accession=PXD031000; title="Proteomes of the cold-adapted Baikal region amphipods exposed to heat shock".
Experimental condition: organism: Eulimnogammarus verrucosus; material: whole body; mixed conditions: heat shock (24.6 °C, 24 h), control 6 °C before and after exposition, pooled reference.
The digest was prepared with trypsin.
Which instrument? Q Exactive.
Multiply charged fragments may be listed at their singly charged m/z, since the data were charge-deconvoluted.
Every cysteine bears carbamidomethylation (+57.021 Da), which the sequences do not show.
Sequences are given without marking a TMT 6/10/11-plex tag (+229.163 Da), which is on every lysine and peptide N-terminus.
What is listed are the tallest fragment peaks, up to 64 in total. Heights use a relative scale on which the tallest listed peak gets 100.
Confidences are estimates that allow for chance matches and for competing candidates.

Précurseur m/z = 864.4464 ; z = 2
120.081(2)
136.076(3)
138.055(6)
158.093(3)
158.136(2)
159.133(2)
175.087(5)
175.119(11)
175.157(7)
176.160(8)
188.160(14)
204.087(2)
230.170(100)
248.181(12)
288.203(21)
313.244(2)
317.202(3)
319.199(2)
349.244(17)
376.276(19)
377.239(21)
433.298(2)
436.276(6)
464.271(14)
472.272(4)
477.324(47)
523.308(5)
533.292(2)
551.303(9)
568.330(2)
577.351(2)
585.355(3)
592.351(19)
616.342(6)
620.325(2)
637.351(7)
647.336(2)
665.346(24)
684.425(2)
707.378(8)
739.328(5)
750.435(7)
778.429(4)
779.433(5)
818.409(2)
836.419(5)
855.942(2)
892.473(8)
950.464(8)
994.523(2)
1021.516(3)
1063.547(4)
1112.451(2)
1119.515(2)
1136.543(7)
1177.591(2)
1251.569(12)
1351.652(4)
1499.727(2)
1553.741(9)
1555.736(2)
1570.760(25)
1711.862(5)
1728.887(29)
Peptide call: FSSNLNEDDTK - 0.99
Modifications: only the fixed ones; Molecular formula: C68[13C]8H120N16[15N]2O27; Calculated mass: 1726.8779 Da; Precursor error: +0.2 ppm; Share of listed intensity explained: 64%; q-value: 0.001; Order not shown by the fragments: none
Peak identities: {"120.081": "imm F", "230.170": "tag ion", "349.244": "a1", "376.276": "y1", "377.239": "b1", "436.276": "a2", "464.271": "b2", "477.324": "y2", "523.308": "a3", "533.292": "b3-H2O", "551.303": "b3", "592.351": "y3", "637.351": "a4", "647.336": "b4-H2O", "665.346": "b4", "707.378": "y4", "750.435": "a5", "778.429": "b5", "818.409": "y5-H2O", "836.419": "y5", "892.473": "b6", "950.464": "y6", "1021.516": "b7", "1063.547": "y7", "1119.515": "b8-NH3", "1136.543": "b8", "1177.591": "y8", "1251.569": "b9", "1351.652": "y10"}